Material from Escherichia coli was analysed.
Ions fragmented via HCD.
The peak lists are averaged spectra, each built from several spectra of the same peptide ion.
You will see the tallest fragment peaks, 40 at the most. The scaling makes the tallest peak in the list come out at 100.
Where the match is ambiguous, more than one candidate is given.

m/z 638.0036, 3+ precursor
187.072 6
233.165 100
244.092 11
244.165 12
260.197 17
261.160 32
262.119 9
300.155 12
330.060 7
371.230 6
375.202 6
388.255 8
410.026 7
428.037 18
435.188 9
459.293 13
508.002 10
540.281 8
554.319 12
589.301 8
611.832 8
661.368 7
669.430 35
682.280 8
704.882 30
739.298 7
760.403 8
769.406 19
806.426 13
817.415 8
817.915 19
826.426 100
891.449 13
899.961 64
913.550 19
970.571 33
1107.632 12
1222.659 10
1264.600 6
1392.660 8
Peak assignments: y2 (260.197), y3 (388.255), y4 (459.293), y6 (669.430), y8 (913.550), y9 (970.571), y10 (1107.632), y10^2+ (554.319), y11 (1222.659), y11^2+ (611.832), y12^2+ (661.368), y13^2+ (704.882), y14^2+ (769.406), y15^2+ (826.426), y16^2+ (899.961), b2 (261.160), b3 (375.202), y3-NH3 (371.230), y14-H2O^2+ (760.403), y15-H2O^2+ (817.415), y16-NH3^2+ (891.449), a2 (233.165), int. NE (244.092), int. FN (262.119)
Candidate: IFNESVDHGPFPLAQLK - 99%
PTMs: none
Molecular formula: C89H134N22O25
Calculated monoisotopic mass: 1910.9890 Da
Bonds covered: 13 of 16
Order taken from the database: P10-F11, P12-L13, L16-K17